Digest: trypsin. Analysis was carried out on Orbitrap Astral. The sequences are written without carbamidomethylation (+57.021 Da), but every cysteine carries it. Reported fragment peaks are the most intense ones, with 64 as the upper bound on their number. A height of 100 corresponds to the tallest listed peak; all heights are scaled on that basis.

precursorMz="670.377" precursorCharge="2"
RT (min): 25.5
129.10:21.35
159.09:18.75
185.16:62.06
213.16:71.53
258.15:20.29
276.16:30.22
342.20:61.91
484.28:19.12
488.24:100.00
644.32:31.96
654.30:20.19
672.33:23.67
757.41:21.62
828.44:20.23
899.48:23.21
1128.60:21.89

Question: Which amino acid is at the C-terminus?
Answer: That is lysine (K).

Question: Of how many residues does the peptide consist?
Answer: 13 residues.

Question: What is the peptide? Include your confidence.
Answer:
  VLEVAAIGVPDEK - near certain

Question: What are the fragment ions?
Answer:
y1-H2O	129.10
a2	185.16
b2	213.16
y2-H2O	258.15
y2	276.16
b3	342.20
y4	488.24
y6	644.32
y7	757.41
y8	828.44
y9	899.48

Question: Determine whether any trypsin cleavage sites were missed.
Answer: The peptide contains none.